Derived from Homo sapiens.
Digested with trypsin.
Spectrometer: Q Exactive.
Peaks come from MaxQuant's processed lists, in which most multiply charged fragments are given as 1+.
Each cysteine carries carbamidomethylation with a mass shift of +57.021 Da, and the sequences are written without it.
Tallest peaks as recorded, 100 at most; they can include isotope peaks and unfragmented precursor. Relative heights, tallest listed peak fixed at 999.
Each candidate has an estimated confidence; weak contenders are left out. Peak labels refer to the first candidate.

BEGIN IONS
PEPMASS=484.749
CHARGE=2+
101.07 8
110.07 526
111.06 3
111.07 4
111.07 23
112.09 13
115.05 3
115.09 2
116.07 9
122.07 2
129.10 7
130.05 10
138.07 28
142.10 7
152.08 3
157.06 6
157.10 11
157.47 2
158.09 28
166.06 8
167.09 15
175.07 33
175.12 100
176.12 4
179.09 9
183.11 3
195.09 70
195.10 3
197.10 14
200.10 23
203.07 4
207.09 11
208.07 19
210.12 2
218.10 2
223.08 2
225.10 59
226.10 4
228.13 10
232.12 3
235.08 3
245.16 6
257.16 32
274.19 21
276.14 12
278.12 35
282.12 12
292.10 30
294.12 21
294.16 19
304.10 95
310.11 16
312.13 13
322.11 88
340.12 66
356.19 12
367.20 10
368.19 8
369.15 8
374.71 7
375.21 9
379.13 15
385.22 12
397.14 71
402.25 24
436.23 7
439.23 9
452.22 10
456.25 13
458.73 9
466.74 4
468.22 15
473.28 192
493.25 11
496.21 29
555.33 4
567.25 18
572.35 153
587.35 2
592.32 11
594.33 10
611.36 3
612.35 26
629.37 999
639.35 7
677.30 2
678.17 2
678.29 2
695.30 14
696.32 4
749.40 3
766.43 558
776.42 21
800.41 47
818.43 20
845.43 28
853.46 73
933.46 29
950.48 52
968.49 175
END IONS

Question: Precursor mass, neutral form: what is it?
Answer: The neutral mass is 967.483 Da, from (m/z − 1.00728) × 2.

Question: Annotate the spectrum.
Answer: 175.12 = y1 +R, 274.19 = y2 +V, 402.25 = y3 +Q, 473.28 = y4 +A, 572.35 = y5 +V, 629.37 = y6 +G, 766.43 = y7 +H, 853.46 = y8 +S, 203.07 = b2 +DS, 340.12 = b3 +H, 397.14 = b4 +G, 496.21 = b5 +V, 567.25 = b6 +A, 695.30 = b7 +Q, 158.09 = y1-NH3, 257.16 = y2-NH3, 385.22 = y3-NH3, 456.25 = y4-NH3, 555.33 = y5-NH3, 612.35 = y6-NH3, 749.40 = y7-NH3, 322.11 = b3-H2O, 379.13 = b4-H2O, 677.30 = b7-H2O, 678.29 = b7-NH3, 175.07 = a2, 312.13 = a3, 369.15 = a4, 468.22 = a5, 968.49 = p, 129.10 = internal-GV-CO, 157.10 = internal-GV, 167.09 = internal-HG-CO, 195.09 = internal-HG, 197.10 = internal-SH-CO, 200.10 = internal-AQ, 207.09 = internal-SH-H2O, 225.10 = internal-SH, 228.13 = internal-QV, 282.12 = internal-SHG, 294.16 = internal-HGV, 356.19 = internal-GVAQ, 101.07 = Imm-Q, 110.07 = Imm-H, 112.09 = Imm-R-NH3, 111.07 = Imm-H isotope, 176.12 = y1 isotope, 226.10 = internal-SH isotope

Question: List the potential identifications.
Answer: DSHGVAQVR [confident]

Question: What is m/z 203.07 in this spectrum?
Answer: The peak at m/z 203.07 is the ion b2, which here means the first 2 residues (DS), charge 1+.

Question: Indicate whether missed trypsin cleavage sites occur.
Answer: It has none.